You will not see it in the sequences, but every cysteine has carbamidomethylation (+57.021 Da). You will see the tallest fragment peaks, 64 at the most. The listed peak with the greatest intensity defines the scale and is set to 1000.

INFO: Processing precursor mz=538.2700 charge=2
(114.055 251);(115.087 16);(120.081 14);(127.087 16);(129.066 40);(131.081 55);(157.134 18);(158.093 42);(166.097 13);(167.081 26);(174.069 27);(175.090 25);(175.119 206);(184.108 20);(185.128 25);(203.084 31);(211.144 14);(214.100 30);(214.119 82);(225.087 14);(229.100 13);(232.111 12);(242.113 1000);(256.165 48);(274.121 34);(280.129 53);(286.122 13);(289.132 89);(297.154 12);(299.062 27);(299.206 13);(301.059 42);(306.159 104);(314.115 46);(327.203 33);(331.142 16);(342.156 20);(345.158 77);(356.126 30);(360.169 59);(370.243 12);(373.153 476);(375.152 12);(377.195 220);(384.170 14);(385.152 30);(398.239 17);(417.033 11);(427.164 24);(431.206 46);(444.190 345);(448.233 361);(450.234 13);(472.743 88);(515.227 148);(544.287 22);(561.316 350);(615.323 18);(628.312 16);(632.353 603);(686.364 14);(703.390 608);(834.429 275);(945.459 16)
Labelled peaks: 114.055: b1, 157.134: int AL-CO, 158.093: y1-NH3, 175.090: int MA-CO, 175.119: y1, 185.128: int AL, 203.084: int MA, 214.119: a2, 225.087: b2-NH3, 242.113: b2, 256.165: int AAL, 274.121: int MAA, 289.132: y2-NH3, 306.159: y2, 327.203: int AALA, 331.142: int QMA, 345.158: a3, 356.126: b3-NH3, 360.169: y3-NH3, 373.153: b3, 377.195: y3, 427.164: b4-NH3, 431.206: y4-NH3, 444.190: b4, 448.233: y4, 515.227: b5, 544.287: y5-NH3, 561.316: y5, 615.323: y6-NH3, 628.312: b6, 632.353: y6, 686.364: y7-NH3, 703.390: y7, 834.429: y8, 945.459: y9-NH3
Proposed peptide: [Acetyl]-AQMAALAAMR (almost certain, 99%)
Modified residues: acetylation on the N-terminus
Chemical formula: C44H78N14O13S2
Bond coverage: 9 of 9
Protein: AT-rich interactive domain-containing protein 3A (ARID3A, Q99856)
Residues the ladder does not order: none

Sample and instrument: Derived from Homo sapiens. Protease: trypsin. Peptide fragmentation: HCD.